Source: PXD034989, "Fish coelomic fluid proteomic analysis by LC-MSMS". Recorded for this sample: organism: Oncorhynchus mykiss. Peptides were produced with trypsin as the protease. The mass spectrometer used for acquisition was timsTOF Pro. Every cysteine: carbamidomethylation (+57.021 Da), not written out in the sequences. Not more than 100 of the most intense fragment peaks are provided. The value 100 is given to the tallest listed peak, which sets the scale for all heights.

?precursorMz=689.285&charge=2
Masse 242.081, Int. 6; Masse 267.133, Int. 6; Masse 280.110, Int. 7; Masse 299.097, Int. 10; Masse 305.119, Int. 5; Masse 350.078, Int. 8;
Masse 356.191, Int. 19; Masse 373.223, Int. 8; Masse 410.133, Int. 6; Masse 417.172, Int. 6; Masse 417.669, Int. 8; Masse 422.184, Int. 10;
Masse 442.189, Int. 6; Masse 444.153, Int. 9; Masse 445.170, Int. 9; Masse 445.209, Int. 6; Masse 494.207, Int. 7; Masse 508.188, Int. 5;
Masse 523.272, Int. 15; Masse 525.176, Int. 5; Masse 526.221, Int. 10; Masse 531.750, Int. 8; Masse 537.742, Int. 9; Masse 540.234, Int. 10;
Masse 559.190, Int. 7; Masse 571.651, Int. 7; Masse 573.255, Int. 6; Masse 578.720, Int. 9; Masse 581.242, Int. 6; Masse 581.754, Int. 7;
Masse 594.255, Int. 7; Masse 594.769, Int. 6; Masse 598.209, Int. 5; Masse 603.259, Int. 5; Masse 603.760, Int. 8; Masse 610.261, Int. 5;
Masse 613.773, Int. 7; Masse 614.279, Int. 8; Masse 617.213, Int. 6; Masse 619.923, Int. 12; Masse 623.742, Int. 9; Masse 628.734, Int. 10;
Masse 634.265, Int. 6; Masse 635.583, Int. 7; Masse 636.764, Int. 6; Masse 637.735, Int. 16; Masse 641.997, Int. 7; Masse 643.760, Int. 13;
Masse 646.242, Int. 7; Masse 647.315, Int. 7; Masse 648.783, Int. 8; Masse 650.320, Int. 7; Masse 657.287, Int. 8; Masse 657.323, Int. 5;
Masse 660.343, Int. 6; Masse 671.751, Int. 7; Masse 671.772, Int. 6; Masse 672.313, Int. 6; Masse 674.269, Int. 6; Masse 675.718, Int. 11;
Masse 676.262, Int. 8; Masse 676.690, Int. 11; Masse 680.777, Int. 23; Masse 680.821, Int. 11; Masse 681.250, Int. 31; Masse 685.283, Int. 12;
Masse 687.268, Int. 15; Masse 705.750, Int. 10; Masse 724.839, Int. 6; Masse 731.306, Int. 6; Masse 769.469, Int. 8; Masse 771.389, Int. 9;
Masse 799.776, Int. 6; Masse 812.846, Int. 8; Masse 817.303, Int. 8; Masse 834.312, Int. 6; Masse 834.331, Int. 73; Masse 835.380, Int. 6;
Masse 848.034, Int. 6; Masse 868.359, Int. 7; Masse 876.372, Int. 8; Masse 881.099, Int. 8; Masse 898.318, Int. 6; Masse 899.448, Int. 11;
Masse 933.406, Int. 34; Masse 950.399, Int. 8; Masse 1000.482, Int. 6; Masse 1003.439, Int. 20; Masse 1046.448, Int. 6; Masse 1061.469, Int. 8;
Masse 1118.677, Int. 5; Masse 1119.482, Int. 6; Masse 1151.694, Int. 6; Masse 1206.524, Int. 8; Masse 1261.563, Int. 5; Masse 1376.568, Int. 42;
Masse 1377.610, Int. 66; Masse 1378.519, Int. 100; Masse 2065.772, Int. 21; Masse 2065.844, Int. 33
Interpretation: GDSGGAVFM[Oxidation]DYDK - 99%
Modified residues: oxidation on M9; Formula: C58H84N14O23S; Monoisotopic mass: 1376.5554 Da; Backbone bonds with an ion: 6 of 12; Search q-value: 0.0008
Fragment matches: {"y4": 540.23, "y5": 687.27, "y6": 834.33, "y6^2": 417.67, "y7": 933.41, "y9": 1061.47, "y11^2": 603.26, "b6": 445.17, "y6-17": 817.30, "y8-17^2": 494.21, "y11-18^2": 594.26, "b3-18": 242.08, "b4-18": 299.10, "b7-18": 526.22, "a6": 417.17, "p-64^2": 657.29, "p-17^2": 680.78, "y11^2+i": 603.76}